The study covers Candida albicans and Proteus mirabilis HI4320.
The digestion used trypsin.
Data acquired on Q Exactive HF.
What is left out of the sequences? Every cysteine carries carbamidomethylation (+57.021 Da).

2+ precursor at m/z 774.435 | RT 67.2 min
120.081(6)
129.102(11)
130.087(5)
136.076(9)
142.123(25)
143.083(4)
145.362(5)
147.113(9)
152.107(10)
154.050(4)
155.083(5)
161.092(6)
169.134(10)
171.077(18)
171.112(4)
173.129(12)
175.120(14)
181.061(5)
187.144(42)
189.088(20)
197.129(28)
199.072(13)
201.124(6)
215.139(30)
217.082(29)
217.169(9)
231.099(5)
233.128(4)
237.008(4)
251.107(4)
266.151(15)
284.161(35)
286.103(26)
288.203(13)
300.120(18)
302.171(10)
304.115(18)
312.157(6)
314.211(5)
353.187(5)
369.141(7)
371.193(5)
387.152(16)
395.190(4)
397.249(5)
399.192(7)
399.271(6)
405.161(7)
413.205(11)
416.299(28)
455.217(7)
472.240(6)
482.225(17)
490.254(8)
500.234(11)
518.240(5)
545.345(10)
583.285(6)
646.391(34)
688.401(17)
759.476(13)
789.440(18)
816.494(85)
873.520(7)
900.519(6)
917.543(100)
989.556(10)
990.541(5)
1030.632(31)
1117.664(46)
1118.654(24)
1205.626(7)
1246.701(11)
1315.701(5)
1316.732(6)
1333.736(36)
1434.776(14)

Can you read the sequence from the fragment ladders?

The neutral mass is 1546.855 Da for the 2+ precursor at m/z 774.435.

The y series goes from the C-terminus, and its starting value is water plus a proton (19.018):
y1 147.113: +128.095 = K
y3 416.299: +269.186 = a gap that could be L/I + R
y4 545.345: +129.046 = E
y5 646.391: +101.046 = T
y6 759.476: +113.085 = L/I
y7 816.494: +57.018 = G
y8 917.543: +101.049 = T
y9 1030.632: +113.089 = L/I
y10 1117.664: +87.032 = S
y11 1246.701: +129.037 = E
y12 1333.736: +87.035 = S
y13 1434.776: +101.040 = T
Remainder from the last y ion to MH+: 113.09 = L/I

b series, N-terminal residue first, counted from a proton (1.007):
b2 215.139: +214.132 = a gap that could be L/I + T
b3 302.171: +87.032 = S

The steps fix LTSESLTGLTE[269.186 Da]K, where a mass stands for residues that they leave open. L = Leu or Ile.

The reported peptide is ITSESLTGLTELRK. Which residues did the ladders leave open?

LR accounts for the 269.186 gap (calc. 269.185).
Total: 1546.857 Da calculated, 1546.855 Da from the precursor.

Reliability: 0.99
Labelled peaks: {"129.102": "y1-18", "130.087": "y1-17", "147.113": "y1", "161.092": "internal TS-28", "171.077": "internal TS-18", "171.112": "internal GL", "173.129": "internal SL-28", "187.144": "a2", "189.088": "internal TS", "197.129": "b2-18", "199.072": "internal SE-18", "201.124": "internal SL", "215.139": "b2", "217.082": "internal SE", "231.099": "internal TE", "284.161": "b3-18", "286.103": "internal SES-18", "302.171": "b3", "304.115": "internal SES", "399.271": "y3-17", "405.161": "internal TSES", "413.205": "b4-18", "416.299": "y3", "500.234": "b5-18", "545.345": "y4", "646.391": "y5", "759.476": "y6", "816.494": "y7", "900.519": "y8-17", "917.543": "y8", "1030.632": "y9", "1117.664": "y10", "1246.701": "y11", "1333.736": "y12", "1434.776": "y13"}